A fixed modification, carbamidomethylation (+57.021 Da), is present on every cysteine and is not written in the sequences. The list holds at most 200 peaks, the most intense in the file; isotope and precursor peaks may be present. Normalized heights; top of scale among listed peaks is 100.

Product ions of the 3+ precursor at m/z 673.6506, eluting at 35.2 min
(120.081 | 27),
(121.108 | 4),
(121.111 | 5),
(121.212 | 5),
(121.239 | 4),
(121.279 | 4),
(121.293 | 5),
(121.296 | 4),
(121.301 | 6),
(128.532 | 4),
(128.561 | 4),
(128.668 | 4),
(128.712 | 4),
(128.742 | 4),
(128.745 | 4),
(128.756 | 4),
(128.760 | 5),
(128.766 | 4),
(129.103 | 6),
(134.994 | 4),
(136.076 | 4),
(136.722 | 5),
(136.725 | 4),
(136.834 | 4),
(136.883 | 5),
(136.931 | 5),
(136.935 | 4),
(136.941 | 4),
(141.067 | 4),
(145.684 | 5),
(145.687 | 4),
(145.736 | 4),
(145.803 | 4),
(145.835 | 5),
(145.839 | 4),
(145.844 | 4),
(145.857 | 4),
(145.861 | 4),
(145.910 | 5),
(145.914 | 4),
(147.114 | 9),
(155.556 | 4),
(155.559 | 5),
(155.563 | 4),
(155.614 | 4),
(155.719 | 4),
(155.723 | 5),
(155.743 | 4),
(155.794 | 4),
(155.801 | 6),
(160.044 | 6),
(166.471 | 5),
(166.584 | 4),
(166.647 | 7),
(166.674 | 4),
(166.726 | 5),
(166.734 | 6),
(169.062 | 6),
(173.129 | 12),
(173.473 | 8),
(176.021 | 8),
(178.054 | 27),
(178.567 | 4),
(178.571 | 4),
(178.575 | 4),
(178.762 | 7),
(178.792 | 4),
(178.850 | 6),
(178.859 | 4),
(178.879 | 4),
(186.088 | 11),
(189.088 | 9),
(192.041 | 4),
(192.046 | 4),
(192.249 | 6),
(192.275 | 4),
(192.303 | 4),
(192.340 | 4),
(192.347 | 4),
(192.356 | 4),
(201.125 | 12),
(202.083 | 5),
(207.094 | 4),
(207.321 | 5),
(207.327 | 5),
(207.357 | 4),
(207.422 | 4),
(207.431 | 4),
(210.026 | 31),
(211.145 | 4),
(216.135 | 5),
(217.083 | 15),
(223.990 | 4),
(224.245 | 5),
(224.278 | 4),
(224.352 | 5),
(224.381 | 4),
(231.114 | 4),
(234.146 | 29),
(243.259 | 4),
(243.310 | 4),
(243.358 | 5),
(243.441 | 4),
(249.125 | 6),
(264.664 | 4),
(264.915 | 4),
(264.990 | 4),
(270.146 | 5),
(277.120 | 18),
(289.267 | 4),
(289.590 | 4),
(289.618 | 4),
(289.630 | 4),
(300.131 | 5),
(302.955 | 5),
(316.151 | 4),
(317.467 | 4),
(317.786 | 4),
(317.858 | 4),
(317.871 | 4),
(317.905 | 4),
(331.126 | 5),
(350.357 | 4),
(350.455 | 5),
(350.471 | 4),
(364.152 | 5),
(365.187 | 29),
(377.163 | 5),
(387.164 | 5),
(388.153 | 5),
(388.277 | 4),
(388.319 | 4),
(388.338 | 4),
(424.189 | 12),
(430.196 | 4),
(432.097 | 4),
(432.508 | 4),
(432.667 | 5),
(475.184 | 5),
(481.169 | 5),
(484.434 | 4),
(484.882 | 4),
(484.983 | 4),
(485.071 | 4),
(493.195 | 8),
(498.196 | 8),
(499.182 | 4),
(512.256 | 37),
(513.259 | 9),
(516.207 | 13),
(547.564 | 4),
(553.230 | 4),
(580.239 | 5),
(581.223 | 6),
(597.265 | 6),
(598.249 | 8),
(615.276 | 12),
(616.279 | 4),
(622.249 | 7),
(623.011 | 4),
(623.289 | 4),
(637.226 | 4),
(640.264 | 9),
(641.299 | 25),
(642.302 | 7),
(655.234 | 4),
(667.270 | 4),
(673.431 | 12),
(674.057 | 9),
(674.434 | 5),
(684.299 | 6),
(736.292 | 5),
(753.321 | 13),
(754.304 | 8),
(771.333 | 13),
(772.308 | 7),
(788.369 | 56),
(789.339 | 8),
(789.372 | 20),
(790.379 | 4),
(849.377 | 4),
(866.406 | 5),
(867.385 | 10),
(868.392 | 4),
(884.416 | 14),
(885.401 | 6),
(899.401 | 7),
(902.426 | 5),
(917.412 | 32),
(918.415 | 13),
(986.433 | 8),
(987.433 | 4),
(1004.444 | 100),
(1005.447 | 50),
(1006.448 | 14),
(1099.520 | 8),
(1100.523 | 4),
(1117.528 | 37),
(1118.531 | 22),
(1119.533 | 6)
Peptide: ANNSEVSSILSEFEFMSK [99%]
Molecular formula: C87H135N21O32S | Matched intensity: 54% | Cleavages seen: 15 of 17 | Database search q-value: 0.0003 | Measured neutral mass: 2017.930 Da | Order taken from the database: A1-N2
Matched peaks:
120.08 imm(F)
129.10 y1-H2O
147.11 y1
169.06 b2-NH3
173.13 int SI-CO
186.09 b2
189.09 int SE-CO
201.13 int SI
202.08 int NS
216.14 y2-H2O
217.08 int SE
234.15 y2
249.13 int EF-CO
277.12 int EF
300.13 b3
316.15 int SEV
331.13 int NSE
364.15 int SEF
365.19 y3
387.16 b4
424.19 int FEF
430.20 int NSEV
493.20 int SEFE
498.20 b5-H2O
499.18 b5-NH3
512.26 y4
513.26 y4 M+1
516.21 b5
553.23 int EFEF
597.27 b6-H2O
598.25 b6-NH3
615.28 b6
616.28 b6 M+1
623.29 y5-H2O
641.30 y5
642.30 y5 M+1
684.30 b7-H2O
771.33 b8-H2O
772.31 b8-NH3
788.37 y6
789.34 b8
789.37 y6 M+1
790.38 y6 M+2
884.42 b9-H2O
885.40 b9-NH3
899.40 y7-H2O
902.43 b9
917.41 y7
918.42 y7 M+1
986.43 y8-H2O
987.43 y8-H2O M+1
1004.44 y8
1005.45 y8 M+1
1006.45 y8 M+2
1099.52 y9-H2O
1100.52 y9-H2O M+1
1117.53 y9
1118.53 y9 M+1
1119.53 y9 M+2

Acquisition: organism=Candidatus Kuenenia stuttgartensis. Cell extract of the anammox bacterium Kuenenia stuttgartiensis strain CSTR1 was separated by size exclusion chromatography into 0.5 mL fractions. Each fraction and the crude extract were analysed by shotgun proteomics to map protein elution profiles. Sample conditions: run type: fraction series; strain: CSTR1; material: cell extract; extract: size exclusion fraction F3 (0.5 mL); fraction: F3. Peptides were generated by digestion with trypsin. Data were collected with HCD fragmentation on Orbitrap Fusion.